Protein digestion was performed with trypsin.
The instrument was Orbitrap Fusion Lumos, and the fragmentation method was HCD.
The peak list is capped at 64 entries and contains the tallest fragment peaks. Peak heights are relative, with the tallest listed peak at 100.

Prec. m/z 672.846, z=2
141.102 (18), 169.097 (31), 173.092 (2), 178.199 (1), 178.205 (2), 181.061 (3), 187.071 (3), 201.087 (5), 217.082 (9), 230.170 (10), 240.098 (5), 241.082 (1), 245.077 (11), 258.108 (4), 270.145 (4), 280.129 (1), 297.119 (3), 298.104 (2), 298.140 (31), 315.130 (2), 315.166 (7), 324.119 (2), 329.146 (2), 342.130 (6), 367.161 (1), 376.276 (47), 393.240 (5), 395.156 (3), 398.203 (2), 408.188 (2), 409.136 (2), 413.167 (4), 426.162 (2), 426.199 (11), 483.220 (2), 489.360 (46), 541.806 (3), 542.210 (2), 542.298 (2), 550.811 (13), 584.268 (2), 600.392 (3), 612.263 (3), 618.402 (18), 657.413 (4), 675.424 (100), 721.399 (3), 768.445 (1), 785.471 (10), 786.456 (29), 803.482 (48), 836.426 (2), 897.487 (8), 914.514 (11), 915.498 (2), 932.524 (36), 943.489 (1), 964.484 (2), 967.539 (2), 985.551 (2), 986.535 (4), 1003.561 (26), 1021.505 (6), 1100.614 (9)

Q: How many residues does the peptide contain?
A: The peptide is 10 residues long.

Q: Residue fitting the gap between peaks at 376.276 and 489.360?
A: The separation is 113.084, consistent with leucine or isoleucine (L/I) at residue mass 113.084.

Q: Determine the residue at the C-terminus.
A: Lysine (K)

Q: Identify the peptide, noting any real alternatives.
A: DEPAEQGELK(tmt) (99%)

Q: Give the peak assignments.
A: 141.102 [int PA-CO], 169.097 [int PA], 173.092 [int AE-CO], 187.071 [int GE], 201.087 [int AE], 217.082 [a2], 230.170 [tag ion], 240.098 [int EQ-H2O], 245.077 [b2], 258.108 [int EQ], 280.129 [int EPA-H2O], 297.119 [int EQG-H2O], 298.140 [int EPA], 315.130 [int EQG], 324.119 [b3-H2O], 329.146 [int AEQ], 342.130 [b3], 376.276 [y1], 393.240 [y5-H2O 2+], 395.156 [b4-H2O], 413.167 [b4], 426.199 [int PAEQ], 483.220 [int PAEQG], 489.360 [y2], 541.806 [y8-H2O 2+], 542.210 [b5], 542.298 [y8-NH3 2+], 550.811 [y8 2+], 600.392 [y3-H2O], 612.263 [int PAEQGE], 618.402 [y3], 657.413 [y4-H2O], 675.424 [y4], 785.471 [y5-H2O], 786.456 [y5-NH3], 803.482 [y5], 914.514 [y6-H2O], 915.498 [y6-NH3], 932.524 [y6], 985.551 [y7-H2O], 986.535 [y7-NH3], 1003.561 [y7], 1100.614 [y8]

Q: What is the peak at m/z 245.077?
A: m/z 245.077 corresponds to b2, i.e. the first 2 residues (DE), charge 1+.

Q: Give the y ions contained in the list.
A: y1, y2, y3, y4, y5, y6, y7 and y8.

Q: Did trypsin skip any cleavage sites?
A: No.